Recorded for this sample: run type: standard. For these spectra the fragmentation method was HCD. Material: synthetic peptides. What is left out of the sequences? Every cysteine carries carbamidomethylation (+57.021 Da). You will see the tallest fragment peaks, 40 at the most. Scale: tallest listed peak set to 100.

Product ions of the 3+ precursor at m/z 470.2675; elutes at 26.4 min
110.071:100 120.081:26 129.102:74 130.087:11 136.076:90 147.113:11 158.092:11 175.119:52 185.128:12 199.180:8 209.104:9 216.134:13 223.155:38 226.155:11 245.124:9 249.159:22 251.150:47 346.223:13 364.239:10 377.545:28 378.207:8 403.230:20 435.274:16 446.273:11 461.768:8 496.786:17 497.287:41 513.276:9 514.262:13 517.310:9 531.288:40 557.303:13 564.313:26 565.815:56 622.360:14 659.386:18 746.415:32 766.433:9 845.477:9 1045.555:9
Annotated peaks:
y(1) 175.119
y(3) 403.230
y(4) 531.288
y(5) 659.386
y(6) 746.415
y(7) 845.477
y(9) 1045.555
b(2) 251.150
b(4) 435.274
b(5) 564.313
y(1)-NH3 158.092
y(4)-H2O 513.276
y(4)-NH3 514.262
b(3)-H2O 346.223
a(2) 223.155
int(LA) 185.128
int(SK) 216.134
imm(H) 110.071
Likeliest peptide: HLLAEVSKQVER, 99%
Modified residues: none
Molecular formula: C61H105N19O19
Error: -1.9 ppm
Observed mass: 1407.781 Da
Order not shown by the fragments: H1-L2, V10-E11